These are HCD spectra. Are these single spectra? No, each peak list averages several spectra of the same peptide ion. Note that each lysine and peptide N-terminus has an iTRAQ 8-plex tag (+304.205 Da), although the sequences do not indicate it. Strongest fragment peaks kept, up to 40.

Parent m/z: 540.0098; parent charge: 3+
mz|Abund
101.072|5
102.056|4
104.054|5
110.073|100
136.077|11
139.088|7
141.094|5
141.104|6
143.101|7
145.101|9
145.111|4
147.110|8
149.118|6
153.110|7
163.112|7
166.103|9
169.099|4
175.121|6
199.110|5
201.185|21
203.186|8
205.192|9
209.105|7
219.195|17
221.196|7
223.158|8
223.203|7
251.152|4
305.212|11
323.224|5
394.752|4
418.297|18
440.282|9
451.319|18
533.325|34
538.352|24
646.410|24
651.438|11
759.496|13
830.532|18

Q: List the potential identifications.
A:
* LDLIAHISK	99%

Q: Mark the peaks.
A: 110.073 -> imm. H; 209.105 -> int. AH; 223.158 -> int. HI-CO; 251.152 -> int. HI; 305.212 -> intact tag; 394.752 -> y4++; 418.297 -> b1; 451.319 -> y1; 533.325 -> b2; 538.352 -> y2; 646.410 -> b3; 651.438 -> y3; 759.496 -> b4; 830.532 -> b5

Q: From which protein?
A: Glyceraldehyde-3-phosphate dehydrogenase A (gapA, P0A9B2), residues 323 to 331.

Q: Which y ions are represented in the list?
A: y1, y2, y3 and y4.